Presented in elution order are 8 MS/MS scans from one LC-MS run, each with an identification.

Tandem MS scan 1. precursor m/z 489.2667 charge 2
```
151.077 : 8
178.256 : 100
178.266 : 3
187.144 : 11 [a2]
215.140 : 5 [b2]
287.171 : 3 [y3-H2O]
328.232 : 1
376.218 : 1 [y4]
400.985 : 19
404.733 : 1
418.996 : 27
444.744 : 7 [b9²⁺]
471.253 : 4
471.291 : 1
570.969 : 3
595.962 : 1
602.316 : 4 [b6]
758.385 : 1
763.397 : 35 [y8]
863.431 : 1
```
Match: TISSNVASKA (confidence 0.90)
Protein: Keratin, type II cytoskeletal 2 epidermal (KRT2, P35908) | Organism: Homo sapiens

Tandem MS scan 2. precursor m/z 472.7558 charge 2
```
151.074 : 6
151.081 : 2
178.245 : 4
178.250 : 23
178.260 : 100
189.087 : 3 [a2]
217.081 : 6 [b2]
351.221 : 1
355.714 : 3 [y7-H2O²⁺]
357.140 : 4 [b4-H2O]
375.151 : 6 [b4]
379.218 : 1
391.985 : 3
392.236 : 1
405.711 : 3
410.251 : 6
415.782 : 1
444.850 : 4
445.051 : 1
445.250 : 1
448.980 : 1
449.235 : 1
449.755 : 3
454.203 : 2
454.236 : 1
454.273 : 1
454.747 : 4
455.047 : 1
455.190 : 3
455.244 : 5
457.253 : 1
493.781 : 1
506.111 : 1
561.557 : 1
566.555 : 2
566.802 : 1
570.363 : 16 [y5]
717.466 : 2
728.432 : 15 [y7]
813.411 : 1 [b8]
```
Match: SEGTPVNKL (confidence 0.90)
Protein: FERM domain-containing protein 8 (FRMD8, Q9BZ67) | Organism: Homo sapiens

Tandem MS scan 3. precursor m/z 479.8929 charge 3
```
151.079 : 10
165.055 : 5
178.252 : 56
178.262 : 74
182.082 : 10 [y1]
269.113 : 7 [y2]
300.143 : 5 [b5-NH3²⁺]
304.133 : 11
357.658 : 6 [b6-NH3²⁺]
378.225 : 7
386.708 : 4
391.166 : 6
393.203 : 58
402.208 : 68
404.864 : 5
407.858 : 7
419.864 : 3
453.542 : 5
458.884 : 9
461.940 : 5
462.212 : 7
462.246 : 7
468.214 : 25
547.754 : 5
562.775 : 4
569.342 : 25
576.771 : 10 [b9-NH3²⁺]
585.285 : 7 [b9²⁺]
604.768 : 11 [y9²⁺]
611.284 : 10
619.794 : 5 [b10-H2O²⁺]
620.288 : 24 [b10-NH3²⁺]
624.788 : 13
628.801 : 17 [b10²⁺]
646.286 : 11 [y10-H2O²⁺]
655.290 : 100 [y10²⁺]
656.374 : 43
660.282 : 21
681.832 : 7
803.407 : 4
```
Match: KTDRDDKYFSY (confidence 0.90)
Protein: Histone-lysine N-methyltransferase SETD2 (SETD2, Q9BYW2) | Organism: Homo sapiens
Apparently also in the isolation window: GVM[+15.9949]SPPLSR, 2+, precursor 480.25. Ions: b3 304.133, b4 391.166, y5 569.342, y6 656.374, y7 803.407

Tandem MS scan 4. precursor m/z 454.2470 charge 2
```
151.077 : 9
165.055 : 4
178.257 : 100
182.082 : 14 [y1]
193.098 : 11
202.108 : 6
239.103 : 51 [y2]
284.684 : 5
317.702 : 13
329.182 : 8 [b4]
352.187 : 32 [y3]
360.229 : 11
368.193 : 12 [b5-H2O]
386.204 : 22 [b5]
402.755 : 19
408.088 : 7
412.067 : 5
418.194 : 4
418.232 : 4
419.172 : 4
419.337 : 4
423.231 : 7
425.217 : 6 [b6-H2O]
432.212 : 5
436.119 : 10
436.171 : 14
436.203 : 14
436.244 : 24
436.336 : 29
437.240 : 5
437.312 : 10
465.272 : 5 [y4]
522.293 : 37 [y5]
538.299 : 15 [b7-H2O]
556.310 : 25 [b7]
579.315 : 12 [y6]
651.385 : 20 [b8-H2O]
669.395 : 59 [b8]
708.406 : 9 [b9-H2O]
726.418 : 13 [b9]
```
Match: GLGTGGILGY (confidence 0.99)
Protein: Store-operated calcium entry-associated regulatory factor (SARAF, Q96BY9) | Organism: Homo sapiens

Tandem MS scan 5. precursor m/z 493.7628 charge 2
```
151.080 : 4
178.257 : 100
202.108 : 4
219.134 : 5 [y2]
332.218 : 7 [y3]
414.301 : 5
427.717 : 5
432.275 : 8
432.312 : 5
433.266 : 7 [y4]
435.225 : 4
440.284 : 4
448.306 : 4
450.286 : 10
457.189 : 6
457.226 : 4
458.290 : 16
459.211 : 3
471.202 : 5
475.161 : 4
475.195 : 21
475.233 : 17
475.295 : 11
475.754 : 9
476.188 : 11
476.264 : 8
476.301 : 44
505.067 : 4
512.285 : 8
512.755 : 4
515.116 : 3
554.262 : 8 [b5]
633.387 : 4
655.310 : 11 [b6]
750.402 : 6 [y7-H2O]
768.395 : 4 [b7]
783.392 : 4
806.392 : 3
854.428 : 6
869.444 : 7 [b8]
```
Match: FAYTATLTV (confidence 0.90)
Protein: Zinc finger and BTB domain-containing protein 7A (ZBTB7A, O95365) | Organism: Homo sapiens

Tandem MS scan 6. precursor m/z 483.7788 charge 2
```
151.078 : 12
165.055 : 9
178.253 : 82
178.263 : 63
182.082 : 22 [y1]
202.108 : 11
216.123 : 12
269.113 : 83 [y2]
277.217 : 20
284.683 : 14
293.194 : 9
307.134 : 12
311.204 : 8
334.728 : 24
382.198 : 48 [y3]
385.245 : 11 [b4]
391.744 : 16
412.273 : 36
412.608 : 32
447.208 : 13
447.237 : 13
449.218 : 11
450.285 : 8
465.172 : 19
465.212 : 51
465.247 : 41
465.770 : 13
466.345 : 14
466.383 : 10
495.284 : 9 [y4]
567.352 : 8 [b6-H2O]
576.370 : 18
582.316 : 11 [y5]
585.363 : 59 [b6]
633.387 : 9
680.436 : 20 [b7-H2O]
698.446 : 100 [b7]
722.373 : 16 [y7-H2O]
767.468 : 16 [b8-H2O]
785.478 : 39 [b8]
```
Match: LIGTSILSY (confidence 0.99)
Protein: Period circadian protein homolog 3 (PER3, P56645) | Organism: Homo sapiens

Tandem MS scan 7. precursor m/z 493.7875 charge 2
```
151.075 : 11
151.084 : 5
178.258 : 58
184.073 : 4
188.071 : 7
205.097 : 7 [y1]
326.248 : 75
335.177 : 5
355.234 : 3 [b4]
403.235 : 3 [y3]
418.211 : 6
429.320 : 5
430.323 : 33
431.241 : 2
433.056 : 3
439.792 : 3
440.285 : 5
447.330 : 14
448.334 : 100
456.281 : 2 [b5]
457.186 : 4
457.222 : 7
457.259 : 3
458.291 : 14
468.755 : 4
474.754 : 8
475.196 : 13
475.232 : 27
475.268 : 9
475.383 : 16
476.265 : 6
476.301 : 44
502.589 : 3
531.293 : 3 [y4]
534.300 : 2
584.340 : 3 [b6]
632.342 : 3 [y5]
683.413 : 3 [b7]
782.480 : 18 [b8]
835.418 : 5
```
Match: AAVLTQVVW (confidence 0.90)
Protein: Sigma non-opioid intracellular receptor 1 (SIGMAR1, Q99720) | Organism: Homo sapiens

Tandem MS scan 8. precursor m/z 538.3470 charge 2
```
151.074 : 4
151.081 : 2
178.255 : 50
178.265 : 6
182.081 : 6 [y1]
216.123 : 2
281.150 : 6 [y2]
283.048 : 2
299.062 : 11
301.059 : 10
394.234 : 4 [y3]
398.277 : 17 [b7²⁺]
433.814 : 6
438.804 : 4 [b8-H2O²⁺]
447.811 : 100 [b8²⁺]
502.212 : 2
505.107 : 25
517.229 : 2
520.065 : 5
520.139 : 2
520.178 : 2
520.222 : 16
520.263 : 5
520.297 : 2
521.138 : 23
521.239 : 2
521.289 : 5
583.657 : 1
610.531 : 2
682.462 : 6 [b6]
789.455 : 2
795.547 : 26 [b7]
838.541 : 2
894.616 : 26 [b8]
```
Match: RLLSLVLVY (confidence 0.90)
Protein: Nuclear envelope integral membrane protein 2 (NEMP2, A6NFY4) | Organism: Homo sapiens

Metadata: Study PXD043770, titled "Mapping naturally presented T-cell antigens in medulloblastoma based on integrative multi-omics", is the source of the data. This one is from Homo sapiens. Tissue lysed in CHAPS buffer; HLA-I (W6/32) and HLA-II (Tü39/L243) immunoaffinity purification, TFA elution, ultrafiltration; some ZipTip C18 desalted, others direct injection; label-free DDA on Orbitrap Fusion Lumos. Sample details: material: brain tumor tissue; clinical group: medulloblastoma; extract: HLA class I immunoprecipitation (W6/32). No protease was used to prepare these peptides. Spectra were acquired by CID fragmentation; the instrument was Orbitrap Fusion Lumos.